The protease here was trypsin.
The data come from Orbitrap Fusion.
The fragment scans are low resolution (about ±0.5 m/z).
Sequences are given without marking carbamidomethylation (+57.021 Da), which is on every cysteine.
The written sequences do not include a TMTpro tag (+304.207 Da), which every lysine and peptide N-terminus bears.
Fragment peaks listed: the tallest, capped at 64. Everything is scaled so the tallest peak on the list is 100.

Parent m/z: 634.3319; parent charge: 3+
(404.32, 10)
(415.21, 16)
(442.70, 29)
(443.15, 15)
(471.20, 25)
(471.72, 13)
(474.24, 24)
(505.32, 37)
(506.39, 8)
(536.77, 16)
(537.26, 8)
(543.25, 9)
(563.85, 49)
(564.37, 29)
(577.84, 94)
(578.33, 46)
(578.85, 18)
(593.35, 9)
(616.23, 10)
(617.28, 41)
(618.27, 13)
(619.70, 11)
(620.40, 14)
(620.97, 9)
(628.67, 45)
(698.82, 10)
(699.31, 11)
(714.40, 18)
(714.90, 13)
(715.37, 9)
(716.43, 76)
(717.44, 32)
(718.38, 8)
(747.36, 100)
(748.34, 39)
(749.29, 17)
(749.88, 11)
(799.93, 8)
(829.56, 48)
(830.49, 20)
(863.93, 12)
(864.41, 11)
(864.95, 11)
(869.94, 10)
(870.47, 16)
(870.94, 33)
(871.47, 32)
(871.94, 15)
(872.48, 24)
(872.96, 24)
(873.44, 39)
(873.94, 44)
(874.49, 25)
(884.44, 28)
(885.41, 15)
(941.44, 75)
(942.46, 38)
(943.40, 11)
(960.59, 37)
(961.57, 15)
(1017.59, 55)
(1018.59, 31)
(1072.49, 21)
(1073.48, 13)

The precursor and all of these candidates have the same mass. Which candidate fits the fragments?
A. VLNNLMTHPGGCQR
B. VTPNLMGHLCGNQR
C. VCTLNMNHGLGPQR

(B)

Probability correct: 0.99
Fragment assignments:
474.24  y4+
747.36  y6+
884.44  y7+
442.70  y7++
941.44  y8+
471.20  y8++
1072.49  y9+
536.77  y9++
593.35  y10++
698.82  y12++
404.32  b1+
505.32  b2+
716.43  b4+
829.56  b5+
960.59  b6+
1017.59  b7+
577.84  b8++
714.40  b10++
799.93  b12++
863.93  b13++
616.23  y5-H2O+
628.67  parent-H2O+++
506.39  b2+ isotope
717.44  b4+ isotope
748.34  y6+ isotope
830.49  b5+ isotope
885.41  y7+ isotope
942.46  y8+ isotope
961.57  b6+ isotope
1018.59  b7+ isotope
1073.48  y9+ isotope